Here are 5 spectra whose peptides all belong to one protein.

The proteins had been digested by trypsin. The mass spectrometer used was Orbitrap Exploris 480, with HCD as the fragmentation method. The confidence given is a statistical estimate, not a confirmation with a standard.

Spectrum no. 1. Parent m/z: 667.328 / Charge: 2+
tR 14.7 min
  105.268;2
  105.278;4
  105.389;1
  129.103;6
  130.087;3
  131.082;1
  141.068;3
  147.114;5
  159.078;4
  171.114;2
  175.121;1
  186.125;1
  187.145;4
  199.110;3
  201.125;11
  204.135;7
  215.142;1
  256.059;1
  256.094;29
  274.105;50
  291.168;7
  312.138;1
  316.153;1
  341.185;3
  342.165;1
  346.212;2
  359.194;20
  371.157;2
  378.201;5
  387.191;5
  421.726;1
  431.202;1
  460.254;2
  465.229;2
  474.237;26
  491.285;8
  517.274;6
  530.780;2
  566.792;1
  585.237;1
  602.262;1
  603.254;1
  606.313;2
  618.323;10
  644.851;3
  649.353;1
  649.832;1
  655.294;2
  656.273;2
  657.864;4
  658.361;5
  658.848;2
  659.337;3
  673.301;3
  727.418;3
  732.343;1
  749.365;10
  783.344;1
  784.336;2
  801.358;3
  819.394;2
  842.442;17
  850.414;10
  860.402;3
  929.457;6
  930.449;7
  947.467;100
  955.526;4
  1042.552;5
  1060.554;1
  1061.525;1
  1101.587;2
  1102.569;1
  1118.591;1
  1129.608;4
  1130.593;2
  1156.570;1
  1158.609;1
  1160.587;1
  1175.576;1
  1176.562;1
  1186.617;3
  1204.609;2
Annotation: y1 = 147.11 | y3 = 346.21 | y4 = 460.25 | y5 = 517.27 | y6 = 618.32 | y7 = 749.37 | y8 = 850.41 | y9 = 947.47 | y9²⁺ = 474.24 | y10 = 1060.55 | y10²⁺ = 530.78 | y11 = 1175.58 | b2 = 159.08 | b3 = 274.11 | b4 = 387.19 | y1-H2O = 129.10 | y1-NH3 = 130.09 | y7-NH3 = 732.34 | y9-H2O = 929.46 | y9-NH3 = 930.45 | y9-H2O²⁺ = 465.23 | y10-H2O = 1042.55 | b2-H2O = 141.07 | b3-H2O = 256.09 | a2 = 131.08 | a4 = 359.19 | int(PT-CO) = 171.11 | int(PT) = 199.11 | int(SDI) = 316.15 | int(PTMT) = 431.20 | int(PTMTGN) = 602.26
Best match: ASDIPTMTGNAQK - 99%
Likely co-fragmented peptide: TINRLEDISSGK, charge 2, m/z 666.86; its peaks: y2 = 204.14 | b2 = 215.14 | y3 = 291.17 | y4 = 378.20 | y5 = 491.29 | y6 = 606.31 | b6 = 727.42 | b7 = 842.44 | b8 = 955.53 | y10 = 1118.59 | b11 = 1186.62

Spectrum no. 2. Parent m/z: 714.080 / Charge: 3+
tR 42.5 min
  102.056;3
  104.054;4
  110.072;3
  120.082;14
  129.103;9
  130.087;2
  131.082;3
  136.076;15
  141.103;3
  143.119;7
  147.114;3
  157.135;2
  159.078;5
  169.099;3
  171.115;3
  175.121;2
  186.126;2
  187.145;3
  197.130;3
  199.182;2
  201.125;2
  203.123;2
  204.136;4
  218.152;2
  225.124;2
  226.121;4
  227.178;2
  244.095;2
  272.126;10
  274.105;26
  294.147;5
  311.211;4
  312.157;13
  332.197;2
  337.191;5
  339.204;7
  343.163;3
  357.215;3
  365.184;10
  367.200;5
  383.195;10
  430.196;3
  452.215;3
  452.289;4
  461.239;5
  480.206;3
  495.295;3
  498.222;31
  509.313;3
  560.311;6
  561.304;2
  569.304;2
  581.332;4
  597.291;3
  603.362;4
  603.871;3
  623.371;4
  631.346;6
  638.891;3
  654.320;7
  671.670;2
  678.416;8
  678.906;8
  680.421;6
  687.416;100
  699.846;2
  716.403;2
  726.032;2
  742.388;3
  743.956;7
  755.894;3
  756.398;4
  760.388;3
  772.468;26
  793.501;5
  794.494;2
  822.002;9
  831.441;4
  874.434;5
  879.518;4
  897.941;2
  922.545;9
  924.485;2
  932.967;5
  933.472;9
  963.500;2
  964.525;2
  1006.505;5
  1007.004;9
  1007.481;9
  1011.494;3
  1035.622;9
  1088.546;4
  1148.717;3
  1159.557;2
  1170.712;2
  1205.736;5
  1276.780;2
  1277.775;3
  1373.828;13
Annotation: y1 = 147.11 | y2 = 204.14 | y3 = 367.20 | y4 = 495.30 | y6 = 680.42 | y7 = 793.50 | y8 = 922.55 | y9 = 1035.62 | y10 = 1148.72 | y11 = 1205.74 | y11²⁺ = 603.36 | y12 = 1276.78 | y12²⁺ = 638.89 | y13 = 1373.83 | y13²⁺ = 687.42 | y14²⁺ = 743.96 | y15²⁺ = 772.47 | y16²⁺ = 822.00 | y17²⁺ = 879.52 | b2 = 225.12 | b3 = 312.16 | b4 = 383.20 | b5 = 498.22 | b6 = 597.29 | b7 = 654.32 | y1-H2O = 129.10 | y1-NH3 = 130.09 | y2-H2O = 186.13 | y6-NH3²⁺ = 332.20 | y9-H2O²⁺ = 509.31 | y13-H2O²⁺ = 678.42 | y13-NH3²⁺ = 678.91 | b3-H2O = 294.15 | b4-H2O = 365.18 | b5-H2O = 480.21 | a2 = 197.13 | int(SA-CO) = 131.08 | int(PA-CO) = 141.10 | int(GI-CO) = 143.12 | int(SA) = 159.08 | int(PA) = 169.10 | int(GI) = 171.12 | int(LI-CO) = 199.18 | int(LS) = 201.13 | int(PAG) = 226.12 | int(LI) = 227.18 | int(DVG) = 272.13 | int(SAD) = 274.11 | int(GIPA) = 339.20 | int(ADVG) = 343.16 | int(PAGLI) = 452.29 | int(PAGLIE) = 581.33 | imm E = 102.06 | imm Y = 136.08 | y12 isotope = 1277.78
Best match: (pyro)-QLSADVGIPAGLIELGKKYGK - 99%
Likely co-fragmented peptide: GFREIIDGKHDELPEGAFYMVGDINEAVENAK, charge 5, m/z 713.55; its peaks: y2 = 218.15 | y4 = 461.24 | y5 = 560.31 | y6 = 631.35 | y7 = 760.39 | b7 = 831.44 | y8 = 874.43

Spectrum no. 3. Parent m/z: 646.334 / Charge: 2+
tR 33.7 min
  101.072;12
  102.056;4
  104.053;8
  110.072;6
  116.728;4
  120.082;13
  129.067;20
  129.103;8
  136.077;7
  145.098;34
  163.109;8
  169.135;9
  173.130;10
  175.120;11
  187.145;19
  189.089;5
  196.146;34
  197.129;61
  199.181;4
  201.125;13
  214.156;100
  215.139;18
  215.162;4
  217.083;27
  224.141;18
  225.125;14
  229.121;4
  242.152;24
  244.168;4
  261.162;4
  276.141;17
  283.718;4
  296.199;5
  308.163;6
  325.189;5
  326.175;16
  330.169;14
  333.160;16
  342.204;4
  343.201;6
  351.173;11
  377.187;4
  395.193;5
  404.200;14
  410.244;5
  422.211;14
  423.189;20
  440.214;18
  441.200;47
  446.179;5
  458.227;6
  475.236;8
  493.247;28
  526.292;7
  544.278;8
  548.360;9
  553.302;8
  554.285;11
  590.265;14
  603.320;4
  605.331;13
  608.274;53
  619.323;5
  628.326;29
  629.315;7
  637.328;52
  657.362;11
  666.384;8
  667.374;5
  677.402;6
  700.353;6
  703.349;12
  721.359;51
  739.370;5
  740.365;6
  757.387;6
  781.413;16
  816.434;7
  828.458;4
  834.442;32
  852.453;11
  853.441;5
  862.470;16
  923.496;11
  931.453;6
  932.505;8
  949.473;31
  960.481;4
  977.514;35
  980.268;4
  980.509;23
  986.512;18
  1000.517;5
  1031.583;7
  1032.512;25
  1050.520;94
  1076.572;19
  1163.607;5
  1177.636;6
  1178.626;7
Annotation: y3 = 351.17 | y4 = 422.21 | y5 = 493.25 | y6 = 608.27 | y7 = 721.36 | y8 = 834.44 | y9 = 949.47 | y9²⁺ = 475.24 | y10 = 1050.52 | y11 = 1163.61 | b2 = 242.15 | b3 = 343.20 | b4 = 458.23 | y1-H2O = 129.10 | y2-H2O = 276.14 | y3-H2O = 333.16 | y4-H2O = 404.20 | y6-CH4SO = 544.28 | y6-H2O = 590.27 | y7-CH4SO = 657.36 | y7-H2O = 703.35 | y8-H2O = 816.43 | y9-H2O = 931.45 | y10-H2O = 1032.51 | b2-H2O = 224.14 | b2-NH3 = 225.13 | b3-H2O = 325.19 | b3-NH3 = 326.18 | b4-H2O = 440.21 | b4-NH3 = 441.20 | b5-H2O = 553.30 | b5-NH3 = 554.29 | b6-H2O = 666.38 | b6-NH3 = 667.37 | b7-H2O = 781.41 | b8-H2O = 852.45 | b8-NH3 = 853.44 | b9-H2O = 923.50 | b10-H2O = 980.51 | a1 = 101.07 | a2 = 214.16 | parent-H2O²⁺ = 637.33 | int(AG) = 129.07 | int(TD-CO) = 189.09 | int(DL-CO) = 201.13 | int(TD) = 217.08 | int(DL) = 229.12 | int(ITD) = 330.17 | int(DLL) = 342.20 | imm M = 104.05
Best match: QITDLLDAAGM(ox)K - 99%
Likely co-fragmented peptide: LTVDGQEFLLR, charge 2, m/z 645.86; its peaks: y1 = 175.12 | b2 = 215.14 | y4 = 548.36 | y5 = 677.40 | y8 = 977.51 | y10 = 1177.64

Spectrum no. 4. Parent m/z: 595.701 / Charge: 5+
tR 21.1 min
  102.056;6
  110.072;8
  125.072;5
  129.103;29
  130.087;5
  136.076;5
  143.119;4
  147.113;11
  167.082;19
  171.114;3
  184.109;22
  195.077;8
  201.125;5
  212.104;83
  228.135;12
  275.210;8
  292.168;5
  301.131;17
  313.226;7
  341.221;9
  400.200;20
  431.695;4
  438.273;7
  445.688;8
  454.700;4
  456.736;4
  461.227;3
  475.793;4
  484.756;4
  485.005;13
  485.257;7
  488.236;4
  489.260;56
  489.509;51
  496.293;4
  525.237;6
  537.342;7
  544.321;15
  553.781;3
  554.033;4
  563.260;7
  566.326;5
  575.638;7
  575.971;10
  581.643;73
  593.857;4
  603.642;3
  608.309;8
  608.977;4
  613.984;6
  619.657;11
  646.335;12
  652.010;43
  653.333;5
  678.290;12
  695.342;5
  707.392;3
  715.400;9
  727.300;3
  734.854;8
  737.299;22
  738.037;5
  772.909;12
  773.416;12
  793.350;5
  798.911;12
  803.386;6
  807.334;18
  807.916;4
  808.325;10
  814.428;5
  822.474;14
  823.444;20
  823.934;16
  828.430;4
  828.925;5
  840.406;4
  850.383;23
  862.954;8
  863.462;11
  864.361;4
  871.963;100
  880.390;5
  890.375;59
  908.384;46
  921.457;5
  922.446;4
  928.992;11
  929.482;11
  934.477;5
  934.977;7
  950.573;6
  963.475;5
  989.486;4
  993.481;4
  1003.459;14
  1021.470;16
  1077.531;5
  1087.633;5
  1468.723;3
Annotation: y1 = 147.11 | y2 = 275.21 | y3 = 438.27 | y4 = 537.34 | y7 = 822.47 | y8 = 950.57 | y8²⁺ = 475.79 | y9 = 1087.63 | y9²⁺ = 544.32 | y10²⁺ = 593.86 | y12²⁺ = 715.40 | y13²⁺ = 772.91 | y14²⁺ = 823.44 | y15²⁺ = 871.96 | y15³⁺ = 581.64 | y16²⁺ = 928.99 | y16³⁺ = 619.66 | y17³⁺ = 652.01 | b2 = 301.13 | b3 = 400.20 | b4 = 563.26 | b5 = 678.29 | b6 = 807.33 | b7 = 908.38 | b7²⁺ = 454.70 | b8 = 1021.47 | y1-H2O = 129.10 | y1-NH3 = 130.09 | y14-H2O²⁺ = 814.43 | y15-H2O²⁺ = 862.95 | y15-NH3²⁺ = 863.46 | b7-H2O = 890.38 | b7-H2O²⁺ = 445.69 | b8-H2O = 1003.46 | a7 = 880.39 | int(PN-CO) = 184.11 | int(PN) = 212.10 | int(YK) = 292.17 | int(PNPTD) = 525.24 | imm E = 102.06 | imm H = 110.07 | imm Y = 136.08 | y13²⁺ isotope = 773.42
Best match: YHVYDETIPNPTDENVHKGVEVYKK - 99%

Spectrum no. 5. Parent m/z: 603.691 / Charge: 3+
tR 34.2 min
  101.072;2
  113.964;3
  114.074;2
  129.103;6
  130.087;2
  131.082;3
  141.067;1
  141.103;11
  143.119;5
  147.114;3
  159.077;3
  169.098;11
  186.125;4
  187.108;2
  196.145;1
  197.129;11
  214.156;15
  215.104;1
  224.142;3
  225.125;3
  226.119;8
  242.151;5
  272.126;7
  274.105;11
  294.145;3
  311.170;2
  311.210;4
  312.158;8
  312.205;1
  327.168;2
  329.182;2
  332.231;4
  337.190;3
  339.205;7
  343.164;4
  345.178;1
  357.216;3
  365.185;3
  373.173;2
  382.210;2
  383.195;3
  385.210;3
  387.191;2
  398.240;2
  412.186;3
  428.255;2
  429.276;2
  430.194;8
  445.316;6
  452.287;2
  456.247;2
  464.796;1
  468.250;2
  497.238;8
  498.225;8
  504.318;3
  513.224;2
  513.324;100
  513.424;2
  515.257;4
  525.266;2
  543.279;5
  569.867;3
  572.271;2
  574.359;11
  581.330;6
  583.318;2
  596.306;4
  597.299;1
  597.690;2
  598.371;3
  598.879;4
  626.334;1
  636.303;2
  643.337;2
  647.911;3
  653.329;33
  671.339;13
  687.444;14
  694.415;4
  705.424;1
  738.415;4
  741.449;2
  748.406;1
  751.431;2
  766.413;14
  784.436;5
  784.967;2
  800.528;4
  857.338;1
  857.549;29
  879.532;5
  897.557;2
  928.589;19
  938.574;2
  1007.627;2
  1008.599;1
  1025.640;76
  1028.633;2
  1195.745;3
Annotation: y1 = 147.11 | y3 = 332.23 | y4 = 445.32 | y5 = 574.36 | y6 = 687.44 | y7 = 800.53 | y8 = 857.55 | y8²⁺ = 429.28 | y9 = 928.59 | y9²⁺ = 464.80 | y10 = 1025.64 | y10²⁺ = 513.32 | y11²⁺ = 569.87 | y12 = 1195.75 | y12²⁺ = 598.37 | y13²⁺ = 647.91 | y14²⁺ = 705.42 | b2 = 242.15 | b3 = 329.18 | b7 = 671.34 | y1-H2O = 129.10 | y1-NH3 = 130.09 | y10-H2O = 1007.63 | y10-H2O²⁺ = 504.32 | b2-H2O = 224.14 | b2-NH3 = 225.13 | b3-H2O = 311.17 | b3-NH3 = 312.16 | b4-H2O = 382.21 | b4-NH3 = 383.20 | b5-H2O = 497.24 | b5-NH3 = 498.23 | b6-H2O = 596.31 | b7-H2O = 653.33 | b8-H2O = 766.41 | a1 = 101.07 | a2 = 214.16 | parent-H2O³⁺ = 597.69 | int(SA-CO) = 131.08 | int(SA-H2O) = 141.07 | int(PA-CO) = 141.10 | int(SA) = 159.08 | int(PA) = 169.10 | int(GK) = 186.13 | int(DV-CO) = 187.11 | int(DV) = 215.10 | int(PAG) = 226.12 | int(DVG) = 272.13 | int(SAD) = 274.11 | int(GIPA) = 339.21 | int(ADVG) = 343.16 | int(SADV) = 373.17 | int(DVGI) = 385.21 | int(LSAD) = 387.19 | int(ELGK) = 428.26 | int(PAGLI) = 452.29 | int(PAGLIE) = 581.33
Best match: QLSADVGIPAGLIELGKK - 99%

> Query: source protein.
L-threonine dehydrogenase (C3Y92_00550, A0A4P6HFU0, Solidesulfovibrio carbinolicus).

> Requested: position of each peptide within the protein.
QITDLLDAAGMK (54-65), YHVYDETIPNPTDENVHKGVEVYKK (66-90), QLSADVGIPAGLIELGKK (333-350), QLSADVGIPAGLIELGKKYGK (333-353), ASDIPTMTGNAQK (357-369).

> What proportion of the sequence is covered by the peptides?
71 of 393 residues, which is 18%.